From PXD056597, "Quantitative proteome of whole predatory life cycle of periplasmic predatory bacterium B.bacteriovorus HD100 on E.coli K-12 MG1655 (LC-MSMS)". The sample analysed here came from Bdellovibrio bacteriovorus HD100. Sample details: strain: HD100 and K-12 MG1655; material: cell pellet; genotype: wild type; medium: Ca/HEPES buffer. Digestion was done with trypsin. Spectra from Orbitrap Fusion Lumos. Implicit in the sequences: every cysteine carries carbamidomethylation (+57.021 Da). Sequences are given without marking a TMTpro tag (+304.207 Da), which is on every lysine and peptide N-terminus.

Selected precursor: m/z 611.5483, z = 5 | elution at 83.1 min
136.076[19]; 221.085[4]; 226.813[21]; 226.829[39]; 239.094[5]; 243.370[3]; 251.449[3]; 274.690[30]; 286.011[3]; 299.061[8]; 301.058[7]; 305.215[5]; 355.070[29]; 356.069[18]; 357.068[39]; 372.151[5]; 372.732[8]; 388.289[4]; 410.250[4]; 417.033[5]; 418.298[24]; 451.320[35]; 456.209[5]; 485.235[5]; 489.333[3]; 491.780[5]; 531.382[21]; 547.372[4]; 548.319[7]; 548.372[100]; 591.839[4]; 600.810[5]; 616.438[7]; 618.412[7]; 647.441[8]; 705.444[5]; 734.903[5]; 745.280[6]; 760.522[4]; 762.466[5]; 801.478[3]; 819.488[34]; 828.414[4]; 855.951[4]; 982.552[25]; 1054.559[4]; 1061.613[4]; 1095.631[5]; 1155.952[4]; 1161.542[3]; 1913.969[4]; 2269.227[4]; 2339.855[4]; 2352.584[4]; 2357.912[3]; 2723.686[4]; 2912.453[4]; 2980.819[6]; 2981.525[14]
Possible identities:
1. IISSGGYISANTGNAVDANAILVPK, probability 99%
Calculated monoisotopic mass: 3052.7054 Da; Mass error: -0.1 ppm; Explained intensity: 51%; Cleavages seen: 12 of 24; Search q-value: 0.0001; From protein: Succinate dehydrogenase subunit B (sdhB, Q6MRP9); Position in protein: 128-152; Organism: Bdellovibrio bacteriovorus
What each peak is:
immonium Y	136.076
y2++	274.690
cleaved tag	305.215
int(DANA)	372.151
b1	418.298
y1	451.320
b2	531.382
y2	548.372
b3	618.412
y3	647.441
b4	705.444
y4	760.522
b5	762.466
b6-H2O	801.478
b6	819.488
b7	982.552
b8	1095.631